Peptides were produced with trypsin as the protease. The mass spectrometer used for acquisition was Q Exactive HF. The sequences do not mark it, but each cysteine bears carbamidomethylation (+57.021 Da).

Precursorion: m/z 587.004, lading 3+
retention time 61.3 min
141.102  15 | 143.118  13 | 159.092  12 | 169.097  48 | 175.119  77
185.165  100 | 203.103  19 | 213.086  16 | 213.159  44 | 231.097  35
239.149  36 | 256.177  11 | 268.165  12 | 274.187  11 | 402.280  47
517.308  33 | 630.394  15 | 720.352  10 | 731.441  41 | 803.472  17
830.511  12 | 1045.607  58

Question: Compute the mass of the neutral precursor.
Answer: (m/z − 1.00728) × 3 = 1757.990 Da.

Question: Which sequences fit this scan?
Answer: VLTETGLGGTVTIDKVR
Reliability: confident

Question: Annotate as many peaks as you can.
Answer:
y1 175.119
a2 185.165
internal TE-CO 203.103
internal TE-H2O 213.086
b2 213.159
internal TE 231.097
y2-H2O 256.177
y2 274.187
y3 402.280
y4 517.308
y5 630.394
y6 731.441
y7 830.511
y10 1045.607

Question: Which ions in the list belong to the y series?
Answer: y1, y2, y3, y4, y5, y6, y7 and y10.

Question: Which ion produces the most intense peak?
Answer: The annotation at m/z 185.165 is a2, which stands for the first 2 residues (VL), charge 1+, minus CO.

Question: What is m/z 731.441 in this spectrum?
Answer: The peak at m/z 731.441 is assigned to y6, which represents the last 6 residues (TIDKVR), charge 1+.

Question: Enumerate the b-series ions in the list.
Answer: b2.